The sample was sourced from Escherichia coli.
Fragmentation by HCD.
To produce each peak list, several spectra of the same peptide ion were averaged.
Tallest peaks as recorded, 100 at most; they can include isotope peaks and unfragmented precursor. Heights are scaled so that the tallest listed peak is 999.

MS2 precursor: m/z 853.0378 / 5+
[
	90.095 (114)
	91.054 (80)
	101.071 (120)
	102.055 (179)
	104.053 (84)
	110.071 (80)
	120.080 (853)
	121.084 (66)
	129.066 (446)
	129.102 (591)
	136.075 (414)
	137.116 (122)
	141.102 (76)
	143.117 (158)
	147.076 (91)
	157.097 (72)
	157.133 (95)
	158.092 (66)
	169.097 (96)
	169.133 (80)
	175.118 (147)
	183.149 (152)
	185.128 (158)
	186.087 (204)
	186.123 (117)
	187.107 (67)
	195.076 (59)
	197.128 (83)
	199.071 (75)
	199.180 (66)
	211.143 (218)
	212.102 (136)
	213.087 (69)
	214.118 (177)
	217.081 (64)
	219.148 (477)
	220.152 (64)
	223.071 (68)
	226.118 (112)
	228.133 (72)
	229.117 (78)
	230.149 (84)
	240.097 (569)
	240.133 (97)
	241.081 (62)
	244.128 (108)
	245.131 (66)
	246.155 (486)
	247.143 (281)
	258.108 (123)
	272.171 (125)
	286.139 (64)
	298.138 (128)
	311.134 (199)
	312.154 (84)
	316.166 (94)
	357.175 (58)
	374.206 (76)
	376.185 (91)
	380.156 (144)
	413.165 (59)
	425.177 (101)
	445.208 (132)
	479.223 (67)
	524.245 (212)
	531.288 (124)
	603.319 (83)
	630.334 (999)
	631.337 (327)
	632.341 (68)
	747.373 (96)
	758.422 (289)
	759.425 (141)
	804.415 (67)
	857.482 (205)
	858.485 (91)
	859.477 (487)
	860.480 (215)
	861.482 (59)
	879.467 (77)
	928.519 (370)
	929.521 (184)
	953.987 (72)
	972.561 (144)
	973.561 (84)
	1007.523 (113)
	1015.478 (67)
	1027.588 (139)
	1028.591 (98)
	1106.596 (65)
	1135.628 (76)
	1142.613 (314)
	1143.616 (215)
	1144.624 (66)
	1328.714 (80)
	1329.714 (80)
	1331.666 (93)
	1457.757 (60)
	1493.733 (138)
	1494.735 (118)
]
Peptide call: E[Glu->pyro-Glu]QANVALM[Oxidation]FLTGRDNEVDKILGLEIGADDYITKPFNPR
Match confidence: probable
Theoretical neutral mass: 4260.1525 Da | Bonds covered: 12 of 37 | Source protein: Aerobic respiration control protein ArcA (arcA, P0A9Q1)
Assignments:
imm Q 101.071
imm E 102.055
imm M 104.053
imm F 120.080
imm F isotope 121.084
imm Y 136.075
y1-NH3 158.092
y1 175.118
a2 212.102
b2-NH3 223.071
b2 240.097
y2 272.171
b3 311.134
int(IGAD) 357.175
b4 425.177
b5 524.245
y5 630.334
y5 isotope 631.337
y5 2nd isotope 632.341
y13++ 747.373
y6 758.422
y6 isotope 759.425
y7 859.477
y7 isotope 860.480
y7 2nd isotope 861.482
y8 972.561
y8 isotope 973.561
y9 1135.628
y13 1493.733
y13 isotope 1494.735